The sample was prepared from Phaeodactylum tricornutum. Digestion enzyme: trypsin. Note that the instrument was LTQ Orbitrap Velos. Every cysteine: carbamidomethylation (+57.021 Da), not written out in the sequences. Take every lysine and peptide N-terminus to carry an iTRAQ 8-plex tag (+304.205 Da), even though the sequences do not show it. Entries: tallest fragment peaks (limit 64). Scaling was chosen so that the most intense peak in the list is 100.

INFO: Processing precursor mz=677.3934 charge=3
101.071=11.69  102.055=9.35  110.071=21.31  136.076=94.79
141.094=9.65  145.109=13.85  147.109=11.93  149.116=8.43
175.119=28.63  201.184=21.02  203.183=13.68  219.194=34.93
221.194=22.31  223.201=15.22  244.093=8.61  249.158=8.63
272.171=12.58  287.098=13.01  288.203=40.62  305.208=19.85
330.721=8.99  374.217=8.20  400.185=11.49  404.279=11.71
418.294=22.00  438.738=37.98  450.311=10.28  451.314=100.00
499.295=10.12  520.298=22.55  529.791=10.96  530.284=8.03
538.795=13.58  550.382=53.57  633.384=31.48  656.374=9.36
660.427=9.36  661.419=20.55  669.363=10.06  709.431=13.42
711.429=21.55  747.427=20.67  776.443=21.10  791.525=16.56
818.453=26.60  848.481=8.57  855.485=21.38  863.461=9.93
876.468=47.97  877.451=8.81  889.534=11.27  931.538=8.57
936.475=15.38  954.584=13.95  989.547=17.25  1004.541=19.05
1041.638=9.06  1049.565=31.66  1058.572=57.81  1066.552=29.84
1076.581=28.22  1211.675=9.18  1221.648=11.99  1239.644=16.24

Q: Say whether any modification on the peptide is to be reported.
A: No, none.

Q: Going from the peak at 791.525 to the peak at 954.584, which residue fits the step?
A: Peak-to-peak difference 163.059; matches tyrosine (Y), residue mass 163.063.

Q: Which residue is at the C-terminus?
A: That is lysine (K).

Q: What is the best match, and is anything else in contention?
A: SQINELSYLQVK - near certain, 99%

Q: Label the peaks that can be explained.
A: Q immonium at 101.071; E immonium at 102.055; Y immonium at 136.076; internal NE at 244.093; intact tag at 305.208; y1 at 451.314; b2 at 520.298; y2 at 550.382; b3 at 633.384; y3-H2O at 660.427; y3-NH3 at 661.419; b4 at 747.427; y4 at 791.525; b5 at 876.468; y5 at 954.584; b6 at 989.547; b7-H2O at 1058.572; b7 at 1076.581; b8-H2O at 1221.648; b8 at 1239.644

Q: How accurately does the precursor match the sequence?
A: Referenced to the computed m/z of 677.3962, the error is -4.2 ppm.

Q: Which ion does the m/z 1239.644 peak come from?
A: Peak m/z 1239.644 -> b8: the first 8 residues (SQINELSY), charge 1+.